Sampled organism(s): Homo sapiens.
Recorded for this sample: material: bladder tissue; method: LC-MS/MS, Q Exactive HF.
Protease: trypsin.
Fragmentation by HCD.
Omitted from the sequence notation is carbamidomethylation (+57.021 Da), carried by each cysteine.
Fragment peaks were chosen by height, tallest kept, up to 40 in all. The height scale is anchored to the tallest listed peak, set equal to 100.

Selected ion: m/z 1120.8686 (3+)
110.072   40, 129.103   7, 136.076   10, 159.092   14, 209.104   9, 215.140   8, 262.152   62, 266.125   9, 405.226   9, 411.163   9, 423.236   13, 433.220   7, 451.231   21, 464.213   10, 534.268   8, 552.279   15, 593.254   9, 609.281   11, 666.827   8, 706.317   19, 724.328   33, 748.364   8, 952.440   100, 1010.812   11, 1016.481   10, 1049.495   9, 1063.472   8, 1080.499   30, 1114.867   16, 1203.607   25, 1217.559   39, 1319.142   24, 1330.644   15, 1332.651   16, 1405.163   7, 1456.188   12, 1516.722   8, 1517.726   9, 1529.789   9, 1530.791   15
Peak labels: 952.440 -> y(8)+ | 262.152 -> y(2)+ | 110.072 -> imm. H | 1217.559 -> y(10)+ | 724.328 -> b(7)+ | 1080.499 -> y(9)+ | 1319.142 -> y(22)++ | 451.231 -> b(4)+ | 706.317 -> b(7)-H2O+ | 1114.867 -> prec-H2O+++ | 1332.651 -> b(13)-H2O+ | 1330.644 -> y(11)+ | 552.279 -> b(5)+ | 159.092 -> imm. W | 423.236 -> a(4)+ | 609.281 -> y(10)++ | 136.076 -> imm. Y | 464.213 -> y(4)+ | 1016.481 -> y(26)+++ | 411.163 -> int HTGD | 593.254 -> y(5)+ | 1517.726 -> y(12)+ isotope | 209.104 -> int AH | 266.125 -> int HQ | 1049.495 -> b(10)+ | 748.364 -> b(14)-H2O++ | 1516.722 -> y(12)+ | 666.827 -> b(13)-H2O++ | 534.268 -> b(5)-H2O+ | 215.140 -> a(2)+ | 1063.472 -> y(9)-NH3+ | 433.220 -> b(4)-H2O+ | 1405.163 -> y(24)++
Candidates, best first:
- ELAHTGDPDLTLSYLSMWLHQPYVESDSR, 0.90
Modifications: none
Elemental formula: C149H222N38O49S
Mass error: +2.1 ppm
Share of listed intensity explained: 87%
Bonds covered: 13 of 28